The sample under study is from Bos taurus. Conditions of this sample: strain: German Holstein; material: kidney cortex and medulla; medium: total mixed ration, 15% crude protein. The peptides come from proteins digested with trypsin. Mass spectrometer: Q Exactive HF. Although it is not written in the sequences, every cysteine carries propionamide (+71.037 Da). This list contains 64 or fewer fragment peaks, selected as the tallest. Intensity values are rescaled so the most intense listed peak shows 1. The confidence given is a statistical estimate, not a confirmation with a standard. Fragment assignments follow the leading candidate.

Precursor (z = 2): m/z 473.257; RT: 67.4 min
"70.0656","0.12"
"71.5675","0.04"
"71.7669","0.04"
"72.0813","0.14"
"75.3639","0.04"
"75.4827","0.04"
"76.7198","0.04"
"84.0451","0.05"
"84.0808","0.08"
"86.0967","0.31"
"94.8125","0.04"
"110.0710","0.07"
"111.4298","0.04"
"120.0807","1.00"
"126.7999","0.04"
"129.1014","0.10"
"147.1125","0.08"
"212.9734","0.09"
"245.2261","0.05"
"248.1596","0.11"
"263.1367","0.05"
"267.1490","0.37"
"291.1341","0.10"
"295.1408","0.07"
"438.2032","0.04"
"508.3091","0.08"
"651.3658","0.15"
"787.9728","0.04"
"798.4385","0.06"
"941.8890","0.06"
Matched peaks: {"147.11": "y(1)", "248.16": "y(2)", "508.31": "y(4)", "651.37": "y(5)", "798.44": "y(6)", "295.14": "b(2)", "438.20": "b(3)", "129.10": "y(1)-H2O", "267.15": "a(2)", "263.14": "int. FE(+14.02)-CO", "291.13": "int. FE(+14.02)", "84.08": "imm. K-NH3", "86.10": "imm. L/I", "120.08": "imm. F"}
Matches:
1) FFE(+14.02)FLTK: high
Modified residues: methylation on E3 | Elemental formula: C49H68N8O11 | Bonds covered: 5 of 6 | Precursor neutral mass: 944.499 Da | Order not shown by the fragments: F4-L5